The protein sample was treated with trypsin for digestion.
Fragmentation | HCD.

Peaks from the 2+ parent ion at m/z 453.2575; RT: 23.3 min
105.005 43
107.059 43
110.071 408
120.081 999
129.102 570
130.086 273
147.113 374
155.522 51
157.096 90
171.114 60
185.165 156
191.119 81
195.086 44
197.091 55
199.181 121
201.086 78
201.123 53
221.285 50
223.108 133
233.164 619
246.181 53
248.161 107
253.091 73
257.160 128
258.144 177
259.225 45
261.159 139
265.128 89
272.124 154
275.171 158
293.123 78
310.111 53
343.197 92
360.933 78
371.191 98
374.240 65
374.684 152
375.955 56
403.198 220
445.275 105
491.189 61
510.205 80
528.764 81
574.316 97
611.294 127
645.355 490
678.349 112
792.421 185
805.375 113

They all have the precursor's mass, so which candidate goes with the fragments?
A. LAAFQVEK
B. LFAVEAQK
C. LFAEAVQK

Result: C, LFAEAVQK. The number of matched b and y ions is 2 for A, 6 for B and 8 for C.

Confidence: almost certain, 99%
Identified fragments: 120.08 F immonium, 129.10 y1-H2O+, 130.09 y1-NH3+, 147.11 y1+, 171.11 int AV, 201.09 int AE, 233.16 a2+, 257.16 y2-H2O+, 258.14 y2-NH3+, 261.16 b2+, 272.12 int AEA, 275.17 y2+, 371.19 int AEAV, 374.24 y3+, 445.28 y4+, 574.32 y5+, 645.36 y6+, 792.42 y7+